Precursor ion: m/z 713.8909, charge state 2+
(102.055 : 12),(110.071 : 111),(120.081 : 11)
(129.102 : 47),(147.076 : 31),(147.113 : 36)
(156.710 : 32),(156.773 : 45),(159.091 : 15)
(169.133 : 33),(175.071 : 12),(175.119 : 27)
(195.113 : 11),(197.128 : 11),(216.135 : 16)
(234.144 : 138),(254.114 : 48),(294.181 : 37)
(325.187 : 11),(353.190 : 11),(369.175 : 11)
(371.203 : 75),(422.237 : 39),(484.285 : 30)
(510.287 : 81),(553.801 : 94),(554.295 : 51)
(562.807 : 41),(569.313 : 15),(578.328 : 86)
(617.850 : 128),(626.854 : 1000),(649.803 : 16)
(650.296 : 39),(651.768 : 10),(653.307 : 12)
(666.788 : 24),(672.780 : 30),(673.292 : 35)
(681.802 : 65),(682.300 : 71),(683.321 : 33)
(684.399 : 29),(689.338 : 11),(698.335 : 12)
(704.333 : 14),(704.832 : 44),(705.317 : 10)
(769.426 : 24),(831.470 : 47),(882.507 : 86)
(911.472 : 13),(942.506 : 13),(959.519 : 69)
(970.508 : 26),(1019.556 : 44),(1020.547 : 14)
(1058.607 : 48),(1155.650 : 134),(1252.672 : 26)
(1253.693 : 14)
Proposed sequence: SSPPVQFSLLHSK
Confidence: 0.99
Modified residues: none
Precursor mass error: +3.9 ppm
Bonds covered: 10 of 12
From protein: AP-2 complex subunit alpha-1 (Ap2a1, P17426)
Protein positions: 517-529
Observed mass: 1425.767 Da
Ion assignments: imm(H) = 110.071, imm(F) = 120.081, y1-H2O = 129.102, a2 = 147.076, y1 = 147.113, int. PV-CO = 169.133, b2 = 175.071, int. PP = 195.113, int. PV = 197.128, y2-H2O = 216.135, y2 = 234.144, b3-H2O = 254.114, int. PPV = 294.181, int. PVQ = 325.187, y3-H2O = 353.190, b4 = 369.175, y3 = 371.203, int. PPVQ = 422.237, y4 = 484.285, y10++ = 578.328, y11-H2O++ = 617.850, y11++ = 626.854, y6 = 684.399, y7 = 831.470, y8-NH3 = 942.506, y8 = 959.519, y9 = 1058.607, y10 = 1155.650

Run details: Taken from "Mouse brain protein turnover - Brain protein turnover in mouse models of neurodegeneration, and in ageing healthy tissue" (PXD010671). The origin of the sample is Mus musculus. Sample conditions: medium: heavy lysine (13C6-lysine) diet. Digestion of the proteins employed trypsin. Precursors were fragmented using HCD; instrument: Q Exactive.